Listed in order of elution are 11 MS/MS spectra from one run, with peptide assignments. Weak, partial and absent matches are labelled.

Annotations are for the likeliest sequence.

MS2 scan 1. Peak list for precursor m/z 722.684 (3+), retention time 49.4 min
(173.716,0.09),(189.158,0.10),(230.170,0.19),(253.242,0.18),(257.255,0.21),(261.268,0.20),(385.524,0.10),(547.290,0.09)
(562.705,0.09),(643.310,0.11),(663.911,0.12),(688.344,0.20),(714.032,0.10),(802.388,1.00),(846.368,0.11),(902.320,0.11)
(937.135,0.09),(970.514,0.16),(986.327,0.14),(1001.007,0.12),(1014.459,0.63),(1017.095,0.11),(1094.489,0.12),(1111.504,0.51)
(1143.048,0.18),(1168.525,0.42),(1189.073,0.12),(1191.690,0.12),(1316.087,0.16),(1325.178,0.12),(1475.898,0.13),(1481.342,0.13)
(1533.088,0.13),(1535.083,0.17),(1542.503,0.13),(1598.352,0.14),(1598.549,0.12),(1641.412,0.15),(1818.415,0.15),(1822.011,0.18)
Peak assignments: tag ion (230.170), y6 (643.310), b5 (688.344), b7 (802.388), y10 (1014.459), y11-NH3 (1094.489), y11 (1111.504), y12 (1168.525)
Potential peptides:
  [TMT6plex]-GSQGEGGPVGPP[Oxidation]GNSGPQGER [35%]
  none of these [65%]
Precursor neutral mass: 2165.030 Da

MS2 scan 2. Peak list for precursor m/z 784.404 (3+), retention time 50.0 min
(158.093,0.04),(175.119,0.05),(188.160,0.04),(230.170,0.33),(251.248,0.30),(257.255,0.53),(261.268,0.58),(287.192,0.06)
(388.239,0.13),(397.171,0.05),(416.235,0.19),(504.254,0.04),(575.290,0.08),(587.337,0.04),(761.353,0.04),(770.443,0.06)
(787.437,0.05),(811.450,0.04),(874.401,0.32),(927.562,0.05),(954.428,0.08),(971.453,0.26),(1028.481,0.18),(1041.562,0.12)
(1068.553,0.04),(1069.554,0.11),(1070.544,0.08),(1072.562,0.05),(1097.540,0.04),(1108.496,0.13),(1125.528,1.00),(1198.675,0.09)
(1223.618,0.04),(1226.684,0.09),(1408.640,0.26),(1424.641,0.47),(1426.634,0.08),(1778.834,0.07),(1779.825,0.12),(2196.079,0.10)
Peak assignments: y1-NH3 (158.093), y1 (175.119), tag ion (230.170), b1 (287.192), a2 (388.239), internal P[Oxidation]GEP (397.171), b2 (416.235), y5 (504.254), y6 (575.290), y8 (761.353), internal PGK[TMT6plex]P[Oxidation]GE (811.450), y9 (874.401), b5 (927.562), y10-NH3 (954.428), y10 (971.453), y11 (1028.481), y12-NH3 (1108.496), y12 (1125.528), b8 (1226.684), y15 (1424.641)
Potential peptides:
  [TMT6plex]-GEPGK[TMT6plex]P[Oxidation]GEPGPP[Oxidation]GEAGNTGR [70%]
  none of these [30%]
Precursor neutral mass: 2350.190 Da

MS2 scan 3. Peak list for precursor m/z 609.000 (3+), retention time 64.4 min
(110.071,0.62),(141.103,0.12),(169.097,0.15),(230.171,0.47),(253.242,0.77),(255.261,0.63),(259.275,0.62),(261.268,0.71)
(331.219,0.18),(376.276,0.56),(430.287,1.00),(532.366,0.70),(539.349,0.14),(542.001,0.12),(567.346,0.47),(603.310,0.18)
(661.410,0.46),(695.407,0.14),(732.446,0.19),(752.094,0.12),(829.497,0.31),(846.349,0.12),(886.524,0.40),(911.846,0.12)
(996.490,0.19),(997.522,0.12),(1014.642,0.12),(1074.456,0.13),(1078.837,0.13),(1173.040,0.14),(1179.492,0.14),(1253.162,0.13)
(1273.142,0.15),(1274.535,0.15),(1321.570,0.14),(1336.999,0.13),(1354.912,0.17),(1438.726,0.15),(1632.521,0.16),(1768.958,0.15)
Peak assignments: imm(H) (110.071), internal PA-CO (141.103), internal PA (169.097), tag ion (230.171), b1 (331.219), y1 (376.276), b2 (430.287), y3 (532.366), a3 (539.349), b3 (567.346), y4 (661.410), b5 (695.407), y5 (732.446), y6 (829.497), y7 (886.524), b8 (996.490)
Potential peptides:
  [TMT6plex]-TVHAGEN[Deamidated]GPAEGVK[TMT6plex] [90%]
Bond coverage: 10 of 13
Precursor neutral mass: 1823.978 Da

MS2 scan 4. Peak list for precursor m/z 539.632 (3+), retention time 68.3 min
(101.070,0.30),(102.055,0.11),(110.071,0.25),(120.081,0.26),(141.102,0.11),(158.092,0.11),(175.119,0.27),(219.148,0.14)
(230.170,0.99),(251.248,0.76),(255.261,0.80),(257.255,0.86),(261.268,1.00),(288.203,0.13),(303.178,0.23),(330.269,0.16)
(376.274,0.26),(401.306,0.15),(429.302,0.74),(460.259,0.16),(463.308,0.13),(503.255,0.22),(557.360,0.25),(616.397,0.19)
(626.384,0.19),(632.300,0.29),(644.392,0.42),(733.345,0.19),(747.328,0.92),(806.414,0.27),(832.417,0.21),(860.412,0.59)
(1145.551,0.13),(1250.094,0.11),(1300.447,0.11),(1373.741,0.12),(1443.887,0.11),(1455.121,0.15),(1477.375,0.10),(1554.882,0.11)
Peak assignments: imm(Q) (101.070), imm(E) (102.055), y1-NH3 (158.092), y1 (175.119), tag ion (230.170), y2 (303.178), a1 (330.269), a2 (401.306), b2 (429.302), y4 (503.255), b3 (557.360), a4 (616.397), b4-H2O (626.384), y5 (632.300), b4 (644.392), y6 (747.328), y7 (860.412)
Potential peptides:
  K[TMT6plex]AQSLIDEAEQR [99%]
Bond coverage: 9 of 11
Precursor neutral mass: 1615.874 Da

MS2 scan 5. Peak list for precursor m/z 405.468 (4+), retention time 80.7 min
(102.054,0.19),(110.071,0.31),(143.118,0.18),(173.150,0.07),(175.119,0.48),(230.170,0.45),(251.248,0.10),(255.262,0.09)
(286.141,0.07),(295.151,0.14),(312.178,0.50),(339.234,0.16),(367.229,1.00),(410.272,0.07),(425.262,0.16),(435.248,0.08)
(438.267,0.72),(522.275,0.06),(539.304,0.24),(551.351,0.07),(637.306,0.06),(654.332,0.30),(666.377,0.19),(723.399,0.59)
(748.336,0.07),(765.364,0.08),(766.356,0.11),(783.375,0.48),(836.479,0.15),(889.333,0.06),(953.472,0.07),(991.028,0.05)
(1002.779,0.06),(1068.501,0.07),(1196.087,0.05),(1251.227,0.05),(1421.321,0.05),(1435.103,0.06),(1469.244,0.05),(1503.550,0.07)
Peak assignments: imm(E) (102.054), imm(H) (110.071), y1 (175.119), tag ion (230.170), internal LDG (286.141), y2-NH3 (295.151), y2 (312.178), a1 (339.234), b1 (367.229), a2 (410.272), y3 (425.262), b2 (438.267), y4-NH3 (522.275), y4 (539.304), b3 (551.351), y5-NH3 (637.306), y5 (654.332), b4 (666.377), b5 (723.399), y6-H2O (765.364), y6 (783.375), b6 (836.479), y8 (953.472), y9 (1068.501)
Potential peptides:
  [TMT6plex]-HALDGLEN[Deamidated]NLHR [98%]
Bond coverage: 11 of 11
Precursor neutral mass: 1617.843 Da

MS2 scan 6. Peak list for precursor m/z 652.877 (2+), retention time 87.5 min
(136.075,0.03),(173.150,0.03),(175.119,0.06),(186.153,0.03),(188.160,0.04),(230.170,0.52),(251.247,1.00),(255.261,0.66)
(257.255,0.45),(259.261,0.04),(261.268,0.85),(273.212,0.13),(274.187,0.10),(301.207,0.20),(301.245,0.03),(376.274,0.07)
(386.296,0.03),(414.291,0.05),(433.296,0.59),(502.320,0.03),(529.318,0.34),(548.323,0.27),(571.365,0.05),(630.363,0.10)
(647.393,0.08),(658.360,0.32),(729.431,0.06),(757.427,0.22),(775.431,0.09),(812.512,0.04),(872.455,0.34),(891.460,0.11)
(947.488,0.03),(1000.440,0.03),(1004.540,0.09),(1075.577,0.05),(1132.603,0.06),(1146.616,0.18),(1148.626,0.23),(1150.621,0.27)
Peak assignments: tag ion (230.170), a1 (273.212), b1 (301.207), y1 (376.274), a2 (386.296), b2 (414.291), y2 (433.296), b3 (529.318), y3 (548.323), y4-NH3 (630.363), y4 (647.393), b4 (658.360), a5 (729.431), b5 (757.427), b6 (872.455), y6 (891.460), y7 (1004.540)
Potential peptides:
  [TMT6plex]-ALDEVN[Deamidated]GK[TMT6plex] [99%]
Bond coverage: 7 of 7
Precursor neutral mass: 1303.739 Da

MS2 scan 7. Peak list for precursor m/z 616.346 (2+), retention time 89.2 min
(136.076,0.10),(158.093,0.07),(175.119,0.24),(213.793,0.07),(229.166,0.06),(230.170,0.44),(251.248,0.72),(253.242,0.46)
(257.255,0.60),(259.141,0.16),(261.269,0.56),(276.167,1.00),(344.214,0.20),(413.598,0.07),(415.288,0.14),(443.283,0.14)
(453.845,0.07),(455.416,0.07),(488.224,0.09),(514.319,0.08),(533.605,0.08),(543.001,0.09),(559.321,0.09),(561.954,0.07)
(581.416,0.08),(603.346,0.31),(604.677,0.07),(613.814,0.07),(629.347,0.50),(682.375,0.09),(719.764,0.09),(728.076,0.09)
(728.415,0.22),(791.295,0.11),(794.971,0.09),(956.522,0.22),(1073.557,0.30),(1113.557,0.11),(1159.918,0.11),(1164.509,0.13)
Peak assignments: y1-NH3 (158.093), y1 (175.119), tag ion (230.170), y2-NH3 (259.141), y2 (276.167), b1 (344.214), a2 (415.288), b2 (443.283), b3 (514.319), y5 (603.346), b4 (629.347), b5 (728.415), b7 (956.522)
Potential peptides:
  [TMT6plex]-NVAN[Deamidated]VLDTR [99%]
Bond coverage: 7 of 8
Precursor neutral mass: 1230.677 Da

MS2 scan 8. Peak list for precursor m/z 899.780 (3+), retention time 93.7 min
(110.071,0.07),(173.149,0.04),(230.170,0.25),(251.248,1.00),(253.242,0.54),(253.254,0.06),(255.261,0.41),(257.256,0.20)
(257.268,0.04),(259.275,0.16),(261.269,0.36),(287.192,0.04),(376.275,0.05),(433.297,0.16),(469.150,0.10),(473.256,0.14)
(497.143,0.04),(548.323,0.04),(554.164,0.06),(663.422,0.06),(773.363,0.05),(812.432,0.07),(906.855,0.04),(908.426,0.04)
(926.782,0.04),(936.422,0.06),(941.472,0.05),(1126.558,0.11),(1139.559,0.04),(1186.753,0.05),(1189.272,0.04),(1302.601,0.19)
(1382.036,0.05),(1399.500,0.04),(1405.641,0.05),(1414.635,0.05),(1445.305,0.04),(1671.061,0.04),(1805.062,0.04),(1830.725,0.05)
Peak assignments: tag ion (230.170), b1 (287.192), y1 (376.275), y2 (433.297), b3 (473.256), y3 (548.323), b6 (773.363), y5 (812.432), a7 (908.426), b7 (936.422), y6 (941.472), y8 (1126.558)
Potential peptides:
  [TMT6plex]-GADGNEYK[TMT6plex]YDNAEYTN[Deamidated]GK[TMT6plex] [99%]
Bond coverage: 10 of 17
Precursor neutral mass: 2696.318 Da

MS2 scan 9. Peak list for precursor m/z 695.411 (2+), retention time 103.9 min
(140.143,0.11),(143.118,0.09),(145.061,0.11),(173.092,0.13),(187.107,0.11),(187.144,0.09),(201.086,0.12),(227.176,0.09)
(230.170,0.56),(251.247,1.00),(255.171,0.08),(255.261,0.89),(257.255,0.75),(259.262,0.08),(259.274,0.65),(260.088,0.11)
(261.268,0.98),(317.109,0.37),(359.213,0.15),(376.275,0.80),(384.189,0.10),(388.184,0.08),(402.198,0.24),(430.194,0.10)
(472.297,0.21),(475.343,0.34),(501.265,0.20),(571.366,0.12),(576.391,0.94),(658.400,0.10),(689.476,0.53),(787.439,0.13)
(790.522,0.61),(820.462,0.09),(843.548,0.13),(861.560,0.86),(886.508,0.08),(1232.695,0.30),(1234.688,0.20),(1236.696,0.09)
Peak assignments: b2 (187.107), tag ion (230.170), internal SGD (260.088), internal SGDG (317.109), y1 (376.275), y2 (475.343), y3 (576.391), y4 (689.476), y5 (790.522), y6-H2O (843.548), y6 (861.560)
Potential peptides:
  VSGDGIATITVK[TMT6plex] [99%]
Bond coverage: 7 of 11
Precursor neutral mass: 1388.807 Da

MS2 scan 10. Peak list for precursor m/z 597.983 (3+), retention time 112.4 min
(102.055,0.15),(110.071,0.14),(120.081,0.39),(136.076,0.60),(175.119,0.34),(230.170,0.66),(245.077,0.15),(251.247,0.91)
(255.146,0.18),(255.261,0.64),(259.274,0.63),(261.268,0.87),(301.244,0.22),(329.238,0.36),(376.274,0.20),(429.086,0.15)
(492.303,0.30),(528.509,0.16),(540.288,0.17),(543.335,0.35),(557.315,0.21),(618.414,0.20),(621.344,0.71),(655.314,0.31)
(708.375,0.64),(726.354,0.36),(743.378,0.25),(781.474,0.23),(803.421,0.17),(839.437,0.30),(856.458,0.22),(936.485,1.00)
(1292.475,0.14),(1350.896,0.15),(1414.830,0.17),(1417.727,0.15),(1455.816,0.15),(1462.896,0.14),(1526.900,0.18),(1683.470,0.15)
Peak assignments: imm(E) (102.055), imm(Y) (136.076), y1 (175.119), tag ion (230.170), internal DE (245.077), y2-NH3 (255.146), a1 (301.244), b1 (329.238), b2 (492.303), y4-NH3 (540.288), y4 (557.315), b3 (621.344), y5-NH3 (655.314), b4 (708.375), y6-NH3 (726.354), y6 (743.378), y7-NH3 (839.437), y7 (856.458), b6 (936.485)
Potential peptides:
  [TMT6plex]-VYESLDLADERPR [90%]
Bond coverage: 8 of 12
Precursor neutral mass: 1790.927 Da

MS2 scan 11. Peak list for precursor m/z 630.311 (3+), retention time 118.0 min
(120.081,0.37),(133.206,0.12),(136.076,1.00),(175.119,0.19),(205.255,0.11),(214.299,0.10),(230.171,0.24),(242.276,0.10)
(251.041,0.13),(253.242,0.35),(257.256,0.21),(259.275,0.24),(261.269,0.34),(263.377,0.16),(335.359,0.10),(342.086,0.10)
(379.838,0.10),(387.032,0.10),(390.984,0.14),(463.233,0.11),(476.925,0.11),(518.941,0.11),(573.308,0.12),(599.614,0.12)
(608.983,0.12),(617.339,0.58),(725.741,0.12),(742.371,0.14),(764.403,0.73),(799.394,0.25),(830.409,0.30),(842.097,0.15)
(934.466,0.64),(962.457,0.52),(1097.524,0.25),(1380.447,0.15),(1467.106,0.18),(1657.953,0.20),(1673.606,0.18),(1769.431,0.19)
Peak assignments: imm(F) (120.081), imm(Y) (136.076), y1 (175.119), y5 (617.339), b6 (742.371), y6 (764.403), b7 (799.394), a8 (934.466), b8 (962.457)
Potential peptides:
  LLDREDGYYFNNLTR [90%]
Bond coverage: 6 of 14
Precursor neutral mass: 1887.911 Da

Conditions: Sample origin: Mytilus galloprovincialis. Sample details: run type: fraction series; material: gills; mixed conditions: control, solvent control (acetone) and TDCPP 10 µg/L at 7 and 28 days; extract: high pH reversed-phase peptide fraction; fraction: fraction 2. Digestion of the proteins employed trypsin. Measurements were performed with LTQ Orbitrap Elite as the instrument.